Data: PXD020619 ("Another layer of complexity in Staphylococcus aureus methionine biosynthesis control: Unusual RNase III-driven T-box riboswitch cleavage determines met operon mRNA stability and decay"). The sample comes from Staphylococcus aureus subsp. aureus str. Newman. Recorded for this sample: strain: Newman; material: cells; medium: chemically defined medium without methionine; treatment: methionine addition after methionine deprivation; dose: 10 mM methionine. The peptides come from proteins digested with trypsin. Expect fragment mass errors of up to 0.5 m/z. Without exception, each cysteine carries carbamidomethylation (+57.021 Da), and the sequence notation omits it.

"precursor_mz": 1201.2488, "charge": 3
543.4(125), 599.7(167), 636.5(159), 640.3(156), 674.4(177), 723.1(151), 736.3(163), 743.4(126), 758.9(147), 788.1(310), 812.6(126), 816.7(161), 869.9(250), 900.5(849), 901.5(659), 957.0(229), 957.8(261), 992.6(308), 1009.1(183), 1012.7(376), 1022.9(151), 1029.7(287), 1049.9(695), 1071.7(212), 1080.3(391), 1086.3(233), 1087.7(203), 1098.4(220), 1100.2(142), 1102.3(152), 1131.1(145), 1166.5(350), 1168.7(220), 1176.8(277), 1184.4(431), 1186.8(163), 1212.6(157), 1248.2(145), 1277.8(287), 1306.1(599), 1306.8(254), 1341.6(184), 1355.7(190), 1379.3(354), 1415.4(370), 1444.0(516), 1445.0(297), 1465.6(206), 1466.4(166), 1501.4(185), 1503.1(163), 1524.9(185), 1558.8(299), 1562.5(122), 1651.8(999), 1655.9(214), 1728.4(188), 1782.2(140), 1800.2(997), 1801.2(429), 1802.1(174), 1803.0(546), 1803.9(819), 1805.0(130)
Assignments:
ion	m/z
y5	599.7
y9	1029.7
y10 +F	1176.8
y13 +PVA	1444.0
y14(2+) +M	788.1
y16 +PQ	1800.2
y16(2+)	900.5
y17(2+) +I	957.0
y19(2+) +GQ	1049.9
y23(2+)	1306.1
y24(2+) +F	1379.3
y26(2+) +TA	1465.6
y30(2+)	1651.8
b9	992.6
b11 +GY	1212.6
b12 +E	1341.6
b16	1803.0
b19(2+) +PQM	1080.3
b31(2+)	1728.4
y21-18(2+)	1186.8
y13 isotope	1445.0
y16 isotope	1801.2
Potential peptides:
* YHDADATAFGYEYGQIPQMPVAFQSSKPLIEK	0.99
Mods: none
Molecular formula: C165H241N39O50S
Theoretical neutral mass: 3600.7235 Da
Precursor error: +0.3 ppm
Cleavages seen: 15 of 31
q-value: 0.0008
Stretches of unproven order: Y1-H2, D3-A6, T7-A8, G10-Y11, G14-Q15, P17-Q18, P20-A22, Q24-K27, P28-E31